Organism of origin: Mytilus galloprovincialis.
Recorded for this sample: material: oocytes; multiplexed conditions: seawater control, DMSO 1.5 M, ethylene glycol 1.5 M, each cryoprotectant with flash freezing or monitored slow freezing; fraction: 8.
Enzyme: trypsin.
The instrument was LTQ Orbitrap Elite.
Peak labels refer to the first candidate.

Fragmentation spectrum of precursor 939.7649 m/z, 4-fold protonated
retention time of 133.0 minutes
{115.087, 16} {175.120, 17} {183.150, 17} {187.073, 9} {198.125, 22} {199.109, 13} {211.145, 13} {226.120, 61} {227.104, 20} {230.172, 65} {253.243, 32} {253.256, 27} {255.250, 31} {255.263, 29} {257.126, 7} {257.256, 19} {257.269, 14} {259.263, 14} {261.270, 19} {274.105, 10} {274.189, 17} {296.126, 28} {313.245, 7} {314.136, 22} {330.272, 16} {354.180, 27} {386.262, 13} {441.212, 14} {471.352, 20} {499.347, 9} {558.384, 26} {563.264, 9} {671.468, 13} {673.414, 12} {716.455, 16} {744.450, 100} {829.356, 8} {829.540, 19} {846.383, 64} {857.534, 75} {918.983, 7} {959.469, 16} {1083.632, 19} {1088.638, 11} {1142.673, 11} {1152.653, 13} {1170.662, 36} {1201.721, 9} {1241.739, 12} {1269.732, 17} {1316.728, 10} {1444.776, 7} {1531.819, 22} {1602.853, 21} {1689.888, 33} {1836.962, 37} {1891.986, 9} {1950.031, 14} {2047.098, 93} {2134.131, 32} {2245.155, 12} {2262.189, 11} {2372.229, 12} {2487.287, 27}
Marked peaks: 744.450 is b5, 2047.098 is y16, 857.534 is b6, 230.172 is intact tag, 846.383 is y7, 226.120 is internal PQ, 1836.962 is y14, 1170.662 is b9, 1689.888 is y13, 2134.131 is y17, 296.126 is internal PES-H2O, 2487.287 is y20, 354.180 is internal PQQ, 558.384 is internal SIK(+229.16), 314.136 is internal PES, 1531.819 is y11, 198.125 is internal PQ-CO, 1602.853 is y12, 227.104 is internal PE, 471.352 is internal IK(+229.16), 1083.632 is b8, 829.540 is a6, 183.150 is internal LP-CO, 274.189 is y2, 1269.732 is b10, 175.120 is y1, 716.455 is a5, 959.469 is y8, 441.212 is internal PQQS, 1950.031 is y15, 199.109 is internal PE-CO, 671.468 is internal SIK(+229.16)L, 211.145 is internal LP, 1152.653 is b9-H2O, 1241.739 is a10, 673.414 is internal DSIK(+229.16), 2245.155 is y18-NH3, 2372.229 is y19-H2O, 1142.673 is a9, 2262.189 is y18, 1316.728 is y9, 274.105 is b3, 187.073 is b2, 563.264 is y4, 829.356 is y7-NH3, 918.983 is y14++, 1444.776 is y10, 257.126 is internal QQ
Best match: ADSIK(+229.16)LPESVPQQSPLFSASQK(+229.16)LPGEC(+57.02)EVR 0.99
Modified residues: a TMT 6/10/11-plex tag on K5, a TMT 6/10/11-plex tag on K22 and carbamidomethylation on C27 | Formula: C159[13C]8H273N41[15N]2O52S | Explained intensity: 81% | Cleavages seen: 22 of 29 | Observed mass: 3755.030 Da | Order not fixed by the main ion series: A1-D2, I4-K5, P7-E8, P11-Q12, P24-E26, C27-E28